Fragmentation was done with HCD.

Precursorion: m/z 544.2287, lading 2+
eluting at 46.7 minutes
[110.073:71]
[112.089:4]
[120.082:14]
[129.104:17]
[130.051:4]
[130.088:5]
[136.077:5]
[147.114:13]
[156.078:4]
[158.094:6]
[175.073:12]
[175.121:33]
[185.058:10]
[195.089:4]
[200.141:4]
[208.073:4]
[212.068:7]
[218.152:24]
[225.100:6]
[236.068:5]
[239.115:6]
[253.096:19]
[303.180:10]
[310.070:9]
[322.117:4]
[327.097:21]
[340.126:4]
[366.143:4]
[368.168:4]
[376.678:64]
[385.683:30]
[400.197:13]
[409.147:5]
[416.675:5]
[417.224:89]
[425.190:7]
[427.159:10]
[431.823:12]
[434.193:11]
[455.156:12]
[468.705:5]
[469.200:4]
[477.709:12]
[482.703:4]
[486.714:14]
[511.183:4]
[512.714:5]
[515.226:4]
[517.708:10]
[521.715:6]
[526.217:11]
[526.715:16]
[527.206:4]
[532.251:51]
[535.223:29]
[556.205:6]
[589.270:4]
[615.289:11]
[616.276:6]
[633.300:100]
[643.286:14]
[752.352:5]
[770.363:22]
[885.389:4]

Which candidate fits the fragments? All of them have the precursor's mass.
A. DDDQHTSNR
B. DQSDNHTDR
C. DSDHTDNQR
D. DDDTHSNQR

Best fit: C
Number of matched b and y ions: 2 for A, 2 for B, 11 for C and 4 for D.

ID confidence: 0.99
What each peak is:
mz,ion
110.073,H immonium
112.089,R-NH3 immonium
158.094,y1-NH3
175.073,a2
175.121,y1
185.058,b2-H2O
225.100,int(DH-CO)
239.115,int(HT)
253.096,int(DH)
303.180,y2
322.117,int(SDH-H2O)
340.126,int(SDH)
376.678,y6-H2O²⁺
385.683,y6²⁺
400.197,y3-NH3
417.224,y3
427.159,a4
434.193,y7-H2O²⁺
455.156,b4
477.709,y8-H2O²⁺
486.714,y8²⁺
515.226,y4-NH3
532.251,y4
535.223,precursor-H2O²⁺
556.205,b5
615.289,y5-H2O
616.276,y5-NH3
633.300,y5
752.352,y6-H2O
770.363,y6
885.389,y7